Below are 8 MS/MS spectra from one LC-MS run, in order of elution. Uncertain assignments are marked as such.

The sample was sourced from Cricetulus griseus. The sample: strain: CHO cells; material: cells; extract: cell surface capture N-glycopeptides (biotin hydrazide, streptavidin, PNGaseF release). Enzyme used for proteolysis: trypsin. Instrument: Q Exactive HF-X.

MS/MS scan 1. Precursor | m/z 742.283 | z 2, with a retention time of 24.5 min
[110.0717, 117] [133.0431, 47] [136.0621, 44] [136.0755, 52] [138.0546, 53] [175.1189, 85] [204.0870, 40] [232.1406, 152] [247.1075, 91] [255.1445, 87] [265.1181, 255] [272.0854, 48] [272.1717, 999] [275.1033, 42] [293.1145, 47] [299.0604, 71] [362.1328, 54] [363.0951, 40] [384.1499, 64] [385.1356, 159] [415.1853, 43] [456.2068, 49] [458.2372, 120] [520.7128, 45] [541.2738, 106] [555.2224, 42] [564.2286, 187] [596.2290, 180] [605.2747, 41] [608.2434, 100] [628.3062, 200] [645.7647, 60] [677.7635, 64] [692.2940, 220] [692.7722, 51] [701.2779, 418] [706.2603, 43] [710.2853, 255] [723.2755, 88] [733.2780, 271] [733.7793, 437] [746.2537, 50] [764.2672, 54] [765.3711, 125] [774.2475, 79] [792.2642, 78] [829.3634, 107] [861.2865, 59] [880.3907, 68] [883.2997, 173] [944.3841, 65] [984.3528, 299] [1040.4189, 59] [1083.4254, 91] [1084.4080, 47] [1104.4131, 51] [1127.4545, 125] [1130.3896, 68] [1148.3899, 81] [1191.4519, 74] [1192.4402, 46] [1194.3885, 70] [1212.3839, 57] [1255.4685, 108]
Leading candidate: EYSC[+58.0055]NHSM[+15.9949]GEPR (confidence 90%)
Protein match: Thrombomodulin (Thbd, A0A8C2LUW1)
Marked peaks: immonium H (110.0717); immonium Y (136.0755); y1 (175.1189); y2-NH3 (255.1445); a2 (265.1181); y2 (272.1717); b2-H2O (275.1033); b2 (293.1145); b3-H2O (362.1328); internal-SC[+58.0055]N (363.0951); y7++ (415.1853); y4 (458.2372); y5-CH4SO (541.2738); y10-CH4SO++ (564.2286); y10++ (596.2290); y5 (605.2747); y6-CH4SO (628.3062); y11-CH4SO++ (645.7647); y11++ (677.7635); y6 (692.2940); p-CH4SO++ (710.2853); p-H2O++ (733.2780); p-NH3++ (733.7793); a6 (764.2672); b6-H2O (774.2475); b6 (792.2642); y7 (829.3634); b7-H2O (861.2865); y9-CH4SO (1040.4189); y9 (1104.4131); y10-CH4SO (1127.4545); b10-CH4SO (1148.3899); y10 (1191.4519); b10-H2O (1194.3885); b10 (1212.3839)

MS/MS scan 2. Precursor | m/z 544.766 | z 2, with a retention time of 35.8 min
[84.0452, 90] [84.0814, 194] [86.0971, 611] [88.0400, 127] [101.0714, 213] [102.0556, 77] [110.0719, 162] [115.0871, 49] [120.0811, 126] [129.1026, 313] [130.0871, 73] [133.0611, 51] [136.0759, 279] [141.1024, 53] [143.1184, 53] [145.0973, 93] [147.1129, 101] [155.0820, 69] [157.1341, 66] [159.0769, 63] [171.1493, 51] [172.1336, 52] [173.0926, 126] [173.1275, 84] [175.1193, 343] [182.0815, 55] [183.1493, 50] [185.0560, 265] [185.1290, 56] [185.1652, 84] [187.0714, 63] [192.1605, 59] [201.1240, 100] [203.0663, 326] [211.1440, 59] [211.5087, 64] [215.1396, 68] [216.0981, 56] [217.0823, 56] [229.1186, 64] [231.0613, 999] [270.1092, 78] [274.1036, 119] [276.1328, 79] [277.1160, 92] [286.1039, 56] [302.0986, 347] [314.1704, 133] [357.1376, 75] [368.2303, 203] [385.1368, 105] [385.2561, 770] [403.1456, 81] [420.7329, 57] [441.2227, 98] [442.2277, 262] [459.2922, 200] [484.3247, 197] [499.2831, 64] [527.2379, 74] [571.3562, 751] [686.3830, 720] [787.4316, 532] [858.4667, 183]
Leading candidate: DN[+0.9840]ATDSVPLR (confidence 98%)
Modifications: deamidation on N2 | Calculated mass: 1087.5146 Da | Explained intensity: 63% | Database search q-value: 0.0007
Marked peaks: immonium L/I (86.0971); a1 (88.0400); internal-AT-CO (145.0973); internal-AT-H2O (155.0820); internal-N[+0.9840]A-CO (159.0769); internal-AT (173.0926); y1 (175.1193); internal-PL-CO (183.1493); internal-N[+0.9840]A (187.0714); a2 (203.0663); internal-PL (211.1440); internal-TD (217.0823); b2 (231.0613); a3 (274.1036); b3 (302.0986); y3-NH3 (368.2303); b4-H2O (385.1368); y3 (385.2561); b4 (403.1456); y8-H2O++ (420.7329); y4 (484.3247); y5 (571.3562); y6 (686.3830); y7 (787.4316); y8 (858.4667)

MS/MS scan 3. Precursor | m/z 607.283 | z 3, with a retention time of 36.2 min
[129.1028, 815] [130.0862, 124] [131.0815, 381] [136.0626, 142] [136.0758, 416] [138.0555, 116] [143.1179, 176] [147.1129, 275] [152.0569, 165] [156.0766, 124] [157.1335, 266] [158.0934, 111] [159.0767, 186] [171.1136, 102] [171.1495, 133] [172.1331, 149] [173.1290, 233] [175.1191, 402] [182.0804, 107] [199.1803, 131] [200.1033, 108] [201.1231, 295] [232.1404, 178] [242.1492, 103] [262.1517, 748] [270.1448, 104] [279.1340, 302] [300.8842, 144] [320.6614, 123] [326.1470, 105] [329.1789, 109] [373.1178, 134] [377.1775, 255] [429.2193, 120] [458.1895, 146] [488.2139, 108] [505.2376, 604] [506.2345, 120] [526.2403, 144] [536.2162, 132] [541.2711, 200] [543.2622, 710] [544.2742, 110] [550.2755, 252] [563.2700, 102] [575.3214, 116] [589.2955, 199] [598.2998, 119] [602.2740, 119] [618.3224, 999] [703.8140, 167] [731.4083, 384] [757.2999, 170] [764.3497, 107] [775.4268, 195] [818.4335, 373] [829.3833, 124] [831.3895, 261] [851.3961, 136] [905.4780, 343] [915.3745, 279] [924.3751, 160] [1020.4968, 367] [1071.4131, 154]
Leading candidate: SANRNPC[+58.0055]NSSLLQDSR (confidence 90%)
Marked peaks: a2 (131.0815); y1-NH3 (158.0934); b2 (159.0767); internal-SL-CO (173.1290); y1 (175.1191); internal-SL (201.1231); internal-LQ (242.1492); y2 (262.1517); b6++ (320.6614); internal-NPC[+58.0055] (373.1178); y3 (377.1775); b4 (429.2193); b8++ (458.1895); y4-NH3 (488.2139); y4 (505.2376); b5-NH3 (526.2403); b10-H2O++ (536.2162); b5 (543.2622); y5 (618.3224); y6 (731.4083); y7 (818.4335); y14++ (831.3895); y8 (905.4780); b8 (915.3745)

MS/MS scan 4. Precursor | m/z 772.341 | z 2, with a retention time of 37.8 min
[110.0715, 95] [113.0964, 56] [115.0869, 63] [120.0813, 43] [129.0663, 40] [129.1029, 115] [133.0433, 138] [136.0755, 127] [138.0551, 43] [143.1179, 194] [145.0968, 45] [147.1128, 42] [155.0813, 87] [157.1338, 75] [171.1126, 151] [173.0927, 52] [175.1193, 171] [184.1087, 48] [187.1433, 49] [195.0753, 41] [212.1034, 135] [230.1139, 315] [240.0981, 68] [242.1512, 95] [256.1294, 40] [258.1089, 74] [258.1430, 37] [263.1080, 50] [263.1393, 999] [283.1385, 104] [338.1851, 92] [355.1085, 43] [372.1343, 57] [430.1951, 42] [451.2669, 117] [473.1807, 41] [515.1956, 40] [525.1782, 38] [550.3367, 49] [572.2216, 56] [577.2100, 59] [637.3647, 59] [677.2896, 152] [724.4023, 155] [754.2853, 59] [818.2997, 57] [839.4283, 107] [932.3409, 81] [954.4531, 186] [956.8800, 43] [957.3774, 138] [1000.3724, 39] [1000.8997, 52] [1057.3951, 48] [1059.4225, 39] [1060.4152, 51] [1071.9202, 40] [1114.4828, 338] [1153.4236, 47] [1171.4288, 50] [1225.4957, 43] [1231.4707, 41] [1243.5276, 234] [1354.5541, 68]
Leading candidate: ATQEC[+58.0055]NDSSVLYR (confidence 90%)
Marked peaks: immonium Y (136.0755); a2 (145.0968); b2-H2O (155.0813); b2 (173.0927); y1 (175.1193); b3-H2O (283.1385); y2 (338.1851); b4 (430.1951); y3 (451.2669); y4 (550.3367); y5 (637.3647); y11-H2O++ (677.2896); y6 (724.4023); y7 (839.4283); y9 (1114.4828); y10 (1243.5276); y11-NH3 (1354.5541)

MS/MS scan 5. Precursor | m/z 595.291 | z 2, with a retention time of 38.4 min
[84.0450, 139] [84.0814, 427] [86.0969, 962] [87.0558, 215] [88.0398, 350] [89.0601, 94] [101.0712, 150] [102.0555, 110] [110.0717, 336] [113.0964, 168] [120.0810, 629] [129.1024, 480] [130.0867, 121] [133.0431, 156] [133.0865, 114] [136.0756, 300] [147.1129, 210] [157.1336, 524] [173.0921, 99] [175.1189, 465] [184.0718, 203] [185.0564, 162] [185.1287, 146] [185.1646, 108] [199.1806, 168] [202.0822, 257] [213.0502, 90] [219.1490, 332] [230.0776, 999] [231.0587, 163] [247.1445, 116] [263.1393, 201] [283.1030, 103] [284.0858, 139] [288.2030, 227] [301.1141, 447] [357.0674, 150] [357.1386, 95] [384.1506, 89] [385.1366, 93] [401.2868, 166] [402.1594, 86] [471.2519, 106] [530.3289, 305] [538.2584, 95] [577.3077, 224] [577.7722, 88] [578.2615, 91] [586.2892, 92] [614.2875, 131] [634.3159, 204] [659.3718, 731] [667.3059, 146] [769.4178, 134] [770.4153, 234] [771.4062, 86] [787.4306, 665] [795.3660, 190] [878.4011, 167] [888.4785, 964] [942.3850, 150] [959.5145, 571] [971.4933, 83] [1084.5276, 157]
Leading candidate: N[+0.9840]NATQEEILR as its M+1 isotope (confidence 50%); else NN[+0.9840]ATQEEILR as its M+1 isotope (confidence 40%)
Marked peaks (top candidate): immonium E-H2O (84.0450); immonium L/I (86.0969); immonium N (87.0558); a1 (88.0398); immonium Q (101.0712); immonium E (102.0555); internal-AT (173.0921); y1 (175.1189); a2 (202.0822); b2-NH3 (213.0502); b2 (230.0776); b3-H2O (283.1030); b3-NH3 (284.0858); y2 (288.2030); b3 (301.1141); b4-H2O (384.1506); b4-NH3 (385.1366); y3 (401.2868); b4 (402.1594); y8-H2O++ (471.2519); y4 (530.3289); y5 (659.3718); y6-H2O (769.4178); y6-H2O isotope (770.4153); y6 (787.4306); y7 (888.4785); y8 (959.5145)

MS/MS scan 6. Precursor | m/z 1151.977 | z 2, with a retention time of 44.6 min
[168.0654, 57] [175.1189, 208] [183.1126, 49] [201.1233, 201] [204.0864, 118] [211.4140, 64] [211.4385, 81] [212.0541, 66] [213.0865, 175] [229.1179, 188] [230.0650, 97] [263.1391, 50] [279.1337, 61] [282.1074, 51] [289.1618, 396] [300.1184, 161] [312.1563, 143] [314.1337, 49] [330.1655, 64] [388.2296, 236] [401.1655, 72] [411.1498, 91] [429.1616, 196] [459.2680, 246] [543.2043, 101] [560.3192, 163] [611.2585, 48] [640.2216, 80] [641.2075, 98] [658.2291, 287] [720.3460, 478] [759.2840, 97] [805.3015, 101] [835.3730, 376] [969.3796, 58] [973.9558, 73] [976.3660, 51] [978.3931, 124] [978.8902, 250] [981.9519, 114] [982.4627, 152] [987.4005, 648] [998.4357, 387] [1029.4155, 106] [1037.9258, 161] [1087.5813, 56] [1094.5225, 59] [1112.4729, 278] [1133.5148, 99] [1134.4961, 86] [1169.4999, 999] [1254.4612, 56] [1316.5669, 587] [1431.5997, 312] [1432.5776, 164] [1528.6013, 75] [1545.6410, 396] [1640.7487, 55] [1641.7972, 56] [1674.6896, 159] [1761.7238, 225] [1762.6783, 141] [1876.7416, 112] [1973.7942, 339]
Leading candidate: EVTPDSENDFGNYNC[+58.0055]TAVNR (confidence 90%)
Marked peaks: y1 (175.1189); a2 (201.1233); internal-PD (213.0865); b2 (229.1179); internal-PDS-H2O (282.1074); y2 (289.1618); internal-PDS (300.1184); b3-H2O (312.1563); internal-TPD (314.1337); b3 (330.1655); y3 (388.2296); internal-TPDS (401.1655); internal-PDSE (429.1616); y4 (459.2680); internal-PDSEN (543.2043); y5 (560.3192); internal-PDSEND (658.2291); y7 (835.3730); b9-H2O (969.3796); y17-H2O++ (978.3931); y17-NH3++ (978.8902); b9 (987.4005); y8 (998.4357); y18-NH3++ (1029.4155); y18++ (1037.9258); y9 (1112.4729); y10 (1169.4999); y11 (1316.5669); y12 (1431.5997); y13-NH3 (1528.6013); y13 (1545.6410); y14 (1674.6896); y15 (1761.7238); y16 (1876.7416); y17 (1973.7942)

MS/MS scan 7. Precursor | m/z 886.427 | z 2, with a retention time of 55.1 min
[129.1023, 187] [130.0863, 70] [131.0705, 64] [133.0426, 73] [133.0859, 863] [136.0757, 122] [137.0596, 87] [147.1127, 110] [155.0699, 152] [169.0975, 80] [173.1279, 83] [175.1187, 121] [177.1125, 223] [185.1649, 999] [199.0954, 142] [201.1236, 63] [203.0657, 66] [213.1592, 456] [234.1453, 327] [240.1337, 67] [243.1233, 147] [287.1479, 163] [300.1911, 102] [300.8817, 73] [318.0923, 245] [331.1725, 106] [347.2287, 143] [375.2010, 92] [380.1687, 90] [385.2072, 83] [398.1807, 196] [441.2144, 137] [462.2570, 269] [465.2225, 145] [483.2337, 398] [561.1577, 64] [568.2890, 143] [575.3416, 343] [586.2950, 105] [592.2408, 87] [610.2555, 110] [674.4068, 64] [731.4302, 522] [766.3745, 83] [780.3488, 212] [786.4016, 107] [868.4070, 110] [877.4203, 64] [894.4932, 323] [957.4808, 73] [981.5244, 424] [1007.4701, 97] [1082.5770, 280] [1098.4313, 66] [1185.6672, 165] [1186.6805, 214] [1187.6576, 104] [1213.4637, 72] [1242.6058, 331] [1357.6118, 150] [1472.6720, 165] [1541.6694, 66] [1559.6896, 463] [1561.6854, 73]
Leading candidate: VISN[+0.9840]NC[+58.0055]TSYGVLDISK (confidence 85%)
Marked peaks: y1-H2O (129.1023); y1-NH3 (130.0863); immonium Y (136.0757); y1 (147.1127); internal-IS-CO (173.1279); a2 (185.1649); internal-IS (201.1236); internal-SN[+0.9840] (203.0657); b2 (213.1592); y2 (234.1453); b3 (300.1911); y3 (347.2287); internal-GVLD (385.2072); y4 (462.2570); y5 (575.3416); y6 (674.4068); y7 (731.4302); y14++ (780.3488); p-H2O++ (877.4203); y8 (894.4932); y9 (981.5244); y10 (1082.5770); b10 (1098.4313); y12 (1357.6118); y13 (1472.6720); y14-H2O (1541.6694); y14 (1559.6896)

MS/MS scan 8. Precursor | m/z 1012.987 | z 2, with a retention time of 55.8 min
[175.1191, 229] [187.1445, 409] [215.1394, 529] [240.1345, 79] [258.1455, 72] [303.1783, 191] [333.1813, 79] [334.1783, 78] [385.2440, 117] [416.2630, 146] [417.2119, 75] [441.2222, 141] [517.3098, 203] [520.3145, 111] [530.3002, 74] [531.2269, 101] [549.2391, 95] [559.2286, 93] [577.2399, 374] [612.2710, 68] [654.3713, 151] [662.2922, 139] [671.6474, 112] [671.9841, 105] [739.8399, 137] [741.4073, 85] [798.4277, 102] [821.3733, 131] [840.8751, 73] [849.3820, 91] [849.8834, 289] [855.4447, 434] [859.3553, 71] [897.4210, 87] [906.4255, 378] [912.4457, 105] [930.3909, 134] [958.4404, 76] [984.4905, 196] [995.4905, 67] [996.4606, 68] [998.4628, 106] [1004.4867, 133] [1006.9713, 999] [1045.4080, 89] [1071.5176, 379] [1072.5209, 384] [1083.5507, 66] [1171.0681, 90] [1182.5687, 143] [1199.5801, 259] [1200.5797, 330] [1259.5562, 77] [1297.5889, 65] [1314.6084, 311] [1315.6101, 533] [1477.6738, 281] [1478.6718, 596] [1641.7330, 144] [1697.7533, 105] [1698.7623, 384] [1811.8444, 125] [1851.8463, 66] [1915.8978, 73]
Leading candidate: TLLGYYN[+0.9840]QSEGGSHTIQR (confidence 98%)
Modifications: deamidation on N7 | Calculated mass: 2023.9599 Da | Explained intensity: 45% | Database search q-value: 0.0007
Marked peaks: y1 (175.1191); a2 (187.1445); b2 (215.1394); y2 (303.1783); internal-LGY (334.1783); b4 (385.2440); y3 (416.2630); y4 (517.3098); b5-H2O (530.3002); y5 (654.3713); y6 (741.4073); y7 (798.4277); y15-NH3++ (840.8751); y15++ (849.3820); y8 (855.4447); y16-NH3++ (897.4210); y9 (984.4905); p-NH3++ (1004.4867); y10 (1071.5176); y10 isotope (1072.5209); y11 (1199.5801); y11 isotope (1200.5797); y12-NH3 (1297.5889); y12 (1314.6084); y13 (1477.6738); y15 (1697.7533)